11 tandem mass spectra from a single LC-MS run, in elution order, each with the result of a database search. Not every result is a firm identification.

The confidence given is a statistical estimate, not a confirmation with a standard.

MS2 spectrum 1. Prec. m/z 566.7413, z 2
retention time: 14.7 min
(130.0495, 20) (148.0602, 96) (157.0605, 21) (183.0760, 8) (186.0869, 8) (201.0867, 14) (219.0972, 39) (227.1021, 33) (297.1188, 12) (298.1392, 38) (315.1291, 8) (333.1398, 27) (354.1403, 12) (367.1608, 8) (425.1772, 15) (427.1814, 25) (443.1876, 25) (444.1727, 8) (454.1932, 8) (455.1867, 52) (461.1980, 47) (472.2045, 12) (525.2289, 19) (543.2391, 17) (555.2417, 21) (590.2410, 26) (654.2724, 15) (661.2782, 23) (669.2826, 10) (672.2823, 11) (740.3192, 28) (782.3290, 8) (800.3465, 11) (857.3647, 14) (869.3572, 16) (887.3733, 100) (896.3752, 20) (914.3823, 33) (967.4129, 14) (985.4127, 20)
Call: SSAPEAEQGGAE (high, 99%)
Molecular formula: C44H69N13O22; Calculated mass: 1131.4680 Da
Peak identities:
y1-18	130.0495
y1	148.0602
b2-18	157.0605
int(QG)	186.0869
y2-18	201.0867
y2	219.0972
int(PE)	227.1021
int(APE)	298.1392
y4-18	315.1291
y4	333.1398
int(PEAE)	427.1814
y5-18	443.1876
y5-17	444.1727
b5-18	454.1932
y5	461.1980
b5	472.2045
b6-18	525.2289
b6	543.2391
int(PEAEQ)	555.2417
y6	590.2410
b7-18	654.2724
y7	661.2782
b7	672.2823
b8-18	782.3290
b8	800.3465
b9	857.3647
y9-18	869.3572
y9	887.3733
b10-18	896.3752
b10	914.3823
b11-18	967.4129
b11	985.4127

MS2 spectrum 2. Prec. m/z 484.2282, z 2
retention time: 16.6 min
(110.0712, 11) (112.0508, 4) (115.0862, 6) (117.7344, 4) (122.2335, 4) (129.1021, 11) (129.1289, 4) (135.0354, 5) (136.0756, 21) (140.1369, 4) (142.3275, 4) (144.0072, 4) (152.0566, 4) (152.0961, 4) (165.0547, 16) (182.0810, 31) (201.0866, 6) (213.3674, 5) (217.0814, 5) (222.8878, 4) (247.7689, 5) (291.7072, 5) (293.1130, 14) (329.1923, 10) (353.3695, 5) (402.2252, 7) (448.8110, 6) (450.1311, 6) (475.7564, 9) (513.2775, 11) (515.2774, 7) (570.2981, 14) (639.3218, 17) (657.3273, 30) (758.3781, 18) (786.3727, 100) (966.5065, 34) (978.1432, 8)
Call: RTAPSGSEY (high, 99%)
Molecular formula: C40H62N12O16; Calculated mass: 966.4407 Da
Peak identities:
imm Y	136.0756
y1	182.0810
int(SE)	217.0814
y2-18	293.1130
b3	329.1923
b5	513.2775
b6	570.2981
b7-18	639.3218
b7	657.3273
a8	758.3781
b8	786.3727

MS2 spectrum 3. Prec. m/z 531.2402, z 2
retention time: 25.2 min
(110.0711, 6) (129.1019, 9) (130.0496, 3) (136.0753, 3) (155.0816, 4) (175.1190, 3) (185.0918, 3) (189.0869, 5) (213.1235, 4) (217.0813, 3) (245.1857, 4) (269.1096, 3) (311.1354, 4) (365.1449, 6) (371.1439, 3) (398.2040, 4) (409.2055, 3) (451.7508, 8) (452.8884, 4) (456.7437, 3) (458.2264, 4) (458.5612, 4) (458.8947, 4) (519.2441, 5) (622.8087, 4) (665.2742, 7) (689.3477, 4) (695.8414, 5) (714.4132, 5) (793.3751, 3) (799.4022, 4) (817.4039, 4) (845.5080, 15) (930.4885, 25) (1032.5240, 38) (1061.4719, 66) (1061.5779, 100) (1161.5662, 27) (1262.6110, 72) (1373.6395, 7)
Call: HMKPPSDSY (fairly high, 90%)
Molecular formula: C46H68N12O15S; Calculated mass: 1060.4648 Da
Peak identities:
imm H	110.0711
imm Y	136.0753
b2	269.1096
y6	665.2742
b7	793.3751
precursor	1061.4719

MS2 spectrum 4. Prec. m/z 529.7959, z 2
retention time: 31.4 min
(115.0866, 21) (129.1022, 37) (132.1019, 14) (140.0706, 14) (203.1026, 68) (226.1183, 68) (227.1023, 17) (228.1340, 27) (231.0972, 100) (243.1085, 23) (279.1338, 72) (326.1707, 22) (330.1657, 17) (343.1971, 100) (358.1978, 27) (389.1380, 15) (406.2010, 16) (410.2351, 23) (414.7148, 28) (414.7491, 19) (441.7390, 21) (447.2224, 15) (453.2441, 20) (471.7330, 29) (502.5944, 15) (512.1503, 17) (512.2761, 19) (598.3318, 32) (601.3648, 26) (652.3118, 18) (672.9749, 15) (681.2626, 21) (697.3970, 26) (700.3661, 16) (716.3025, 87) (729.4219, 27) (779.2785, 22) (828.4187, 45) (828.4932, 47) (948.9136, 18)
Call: TEVQKNQVL (high, 99%)
Molecular formula: C45H79N13O16; Calculated mass: 1057.5768 Da
Peak identities:
y1	132.1019
a2	203.1026
b2	231.0972
b3	330.1657
b7-17(2+)	406.2010
b7(2+)	414.7148
y7(2+)	414.7491
y5	601.3648
b6	700.3661
y6	729.4219
b7	828.4187
y7	828.4932

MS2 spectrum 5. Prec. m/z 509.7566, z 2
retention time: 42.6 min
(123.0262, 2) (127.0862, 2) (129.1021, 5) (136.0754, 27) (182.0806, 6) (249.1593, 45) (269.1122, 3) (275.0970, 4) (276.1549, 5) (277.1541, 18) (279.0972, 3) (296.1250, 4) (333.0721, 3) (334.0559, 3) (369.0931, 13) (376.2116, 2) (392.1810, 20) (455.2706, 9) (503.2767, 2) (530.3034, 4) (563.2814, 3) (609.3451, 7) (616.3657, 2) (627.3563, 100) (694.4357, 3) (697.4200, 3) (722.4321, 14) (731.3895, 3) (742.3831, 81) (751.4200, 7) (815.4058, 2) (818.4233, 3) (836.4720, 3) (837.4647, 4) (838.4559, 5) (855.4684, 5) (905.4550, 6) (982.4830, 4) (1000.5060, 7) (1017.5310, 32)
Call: [Acetyl]-ASSDIQVKE (fairly high, 90%)
Molecular formula: C42H71N11O18; Calculated mass: 1017.4979 Da
Peak identities:
y2	276.1549
y4	503.2767
y5	616.3657
y6	731.3895
y7	818.4233
y8	905.4550
Apparently also in the isolation window: RVAQPGINY, charge 2, m/z 509.28; its peaks: y1 182.0806, y2 296.1250, b4 455.2706, y5 563.2814, b6 609.3451, b7 722.4321, b8 836.4720

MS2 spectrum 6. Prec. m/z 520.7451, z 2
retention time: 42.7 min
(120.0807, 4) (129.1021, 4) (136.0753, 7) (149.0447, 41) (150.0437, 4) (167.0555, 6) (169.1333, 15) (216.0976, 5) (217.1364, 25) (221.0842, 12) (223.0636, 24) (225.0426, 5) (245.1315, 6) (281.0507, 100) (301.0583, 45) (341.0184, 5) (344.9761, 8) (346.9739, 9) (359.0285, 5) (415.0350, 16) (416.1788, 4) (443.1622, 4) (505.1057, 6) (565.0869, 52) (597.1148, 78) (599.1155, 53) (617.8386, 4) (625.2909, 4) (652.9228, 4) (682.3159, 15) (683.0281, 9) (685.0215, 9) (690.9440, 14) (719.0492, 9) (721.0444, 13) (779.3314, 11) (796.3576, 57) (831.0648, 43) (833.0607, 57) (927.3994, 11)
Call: LMNGSESRF (high, 99%)
Molecular formula: C43H69N13O15S; Calculated mass: 1039.4757 Da
Peak identities:
imm F	120.0807
a2	217.1364
b2	245.1315
y5	625.2909
y6	682.3159
y7-17	779.3314
y7	796.3576
y8	927.3994

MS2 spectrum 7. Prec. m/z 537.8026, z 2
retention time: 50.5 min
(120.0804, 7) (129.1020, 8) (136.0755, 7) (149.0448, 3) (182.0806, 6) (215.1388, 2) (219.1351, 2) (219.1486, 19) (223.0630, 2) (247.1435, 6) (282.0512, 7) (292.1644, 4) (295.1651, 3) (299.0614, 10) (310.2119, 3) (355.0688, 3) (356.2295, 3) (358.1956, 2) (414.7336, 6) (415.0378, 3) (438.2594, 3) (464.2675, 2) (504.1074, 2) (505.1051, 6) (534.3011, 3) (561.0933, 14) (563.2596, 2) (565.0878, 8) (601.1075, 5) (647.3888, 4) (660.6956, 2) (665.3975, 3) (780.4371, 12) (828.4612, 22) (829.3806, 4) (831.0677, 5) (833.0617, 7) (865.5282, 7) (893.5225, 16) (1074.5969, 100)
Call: FVYKGGKIY (high, 99%)
Molecular formula: C54H79N11O12; Calculated mass: 1073.5910 Da
Peak identities:
imm F	120.0804
imm Y	136.0755
y1	182.0806
a2	219.1486
b2	247.1435
y2	295.1651
int(GGKI)	356.2295
y7(2+)	414.7336
b8-18(2+)	438.2594
y8(2+)	464.2675
y6	665.3975
b7	780.4371
y7	828.4612
a8	865.5282
b8	893.5225
precursor	1074.5969

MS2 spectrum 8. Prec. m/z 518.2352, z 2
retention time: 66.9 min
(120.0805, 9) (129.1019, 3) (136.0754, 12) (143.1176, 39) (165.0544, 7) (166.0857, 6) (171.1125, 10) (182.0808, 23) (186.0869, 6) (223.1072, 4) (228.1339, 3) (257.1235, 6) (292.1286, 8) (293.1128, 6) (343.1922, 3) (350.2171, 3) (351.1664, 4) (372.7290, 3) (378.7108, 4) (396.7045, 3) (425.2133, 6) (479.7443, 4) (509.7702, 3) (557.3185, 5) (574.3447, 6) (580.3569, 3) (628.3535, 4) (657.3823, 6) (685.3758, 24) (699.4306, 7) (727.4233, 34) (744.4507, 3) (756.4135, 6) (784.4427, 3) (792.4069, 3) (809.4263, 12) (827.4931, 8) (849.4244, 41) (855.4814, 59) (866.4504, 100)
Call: GQAWNQQGF (fairly high, 90%)
Molecular formula: C46H62N14O14; Calculated mass: 1034.4570 Da
Peak identities:
imm F	120.0805
y1	166.0857
b2	186.0869
y2	223.1072
b3	257.1235
y3	351.1664
Apparently also in the isolation window: AVGPRVFQY, charge 2, m/z 518.78; its peaks: b2 171.1125, y1 182.0808, b3 228.1339, b6 580.3569, b7 727.4233, y6 809.4263, b8 855.4814, y7 866.4504

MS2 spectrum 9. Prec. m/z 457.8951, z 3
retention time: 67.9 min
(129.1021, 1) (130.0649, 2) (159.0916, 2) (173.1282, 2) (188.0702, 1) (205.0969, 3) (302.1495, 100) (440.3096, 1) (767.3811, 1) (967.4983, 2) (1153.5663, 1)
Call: SLFKHDPAAWEA (low, 60%)
Peak identities:
imm W	159.0916
a2	173.1282
b9	967.4983
b10	1153.5663

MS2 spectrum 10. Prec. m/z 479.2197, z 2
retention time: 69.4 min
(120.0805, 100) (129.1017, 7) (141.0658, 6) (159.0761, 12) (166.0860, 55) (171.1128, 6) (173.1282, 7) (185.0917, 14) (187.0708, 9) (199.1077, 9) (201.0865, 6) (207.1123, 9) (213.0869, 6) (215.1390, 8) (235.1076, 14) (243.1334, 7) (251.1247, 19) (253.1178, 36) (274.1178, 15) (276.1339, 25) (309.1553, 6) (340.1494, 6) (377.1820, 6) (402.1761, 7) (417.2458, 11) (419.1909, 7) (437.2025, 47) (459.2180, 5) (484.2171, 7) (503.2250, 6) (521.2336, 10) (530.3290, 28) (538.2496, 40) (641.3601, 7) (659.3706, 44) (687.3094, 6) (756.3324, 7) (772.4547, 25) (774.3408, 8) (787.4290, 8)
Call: GSFQTPSSF (high, 99%)
Molecular formula: C43H60N10O15; Calculated mass: 956.4240 Da
Peak identities:
imm F	120.0805
y1	166.0860
int(TP-28)	171.1128
int(PS)	185.0917
int(TP)	199.1077
y2-18	235.1076
y2	253.1178
b3-18	274.1178
int(FQ)	276.1339
y3	340.1494
int(FQT)	377.1820
b4-18	402.1761
y4-18	419.1909
y4	437.2025
b5-18	503.2250
b5	521.2336
y5	538.2496
b7-18	687.3094
b8-18	774.3408

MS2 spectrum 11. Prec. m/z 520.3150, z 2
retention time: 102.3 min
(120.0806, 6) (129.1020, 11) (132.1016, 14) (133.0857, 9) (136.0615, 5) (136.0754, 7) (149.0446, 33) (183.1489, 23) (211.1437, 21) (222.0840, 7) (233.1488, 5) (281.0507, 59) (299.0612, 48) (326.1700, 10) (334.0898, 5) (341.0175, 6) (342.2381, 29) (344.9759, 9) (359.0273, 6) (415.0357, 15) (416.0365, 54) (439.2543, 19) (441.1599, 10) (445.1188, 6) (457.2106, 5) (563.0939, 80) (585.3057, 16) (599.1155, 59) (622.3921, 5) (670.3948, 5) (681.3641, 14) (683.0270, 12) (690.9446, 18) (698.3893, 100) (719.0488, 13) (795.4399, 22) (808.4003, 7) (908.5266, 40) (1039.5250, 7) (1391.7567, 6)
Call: PLNM[Oxidation]LLPLL (medium, 80%); else KMPEVIPIL (very low, 5%)
Peak identities for the leading candidate:
y1	132.1016
a2	183.1489
b2	211.1437
y3	342.2381
b5	585.3057
a6	670.3948
b6-17	681.3641
b6	698.3893
b7	795.4399
b8	908.5266

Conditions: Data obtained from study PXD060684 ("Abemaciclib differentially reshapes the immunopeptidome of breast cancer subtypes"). The sample under study is from Homo sapiens. MHC-I associated peptides dried, solubilized in 5% ACN/4% formic acid, separated on 25 cm Aurora C18 column with 106-min gradient on Vanquish Neo UHPLC; Orbitrap Ascend, DDA with HCD 27%. Sample conditions: strain: CAMA-1; material: cell line; health: breast adenocarcinoma (HR+); treatment: abemaciclib. There was no protease digestion in this experiment. Source instrument: LTQ FT.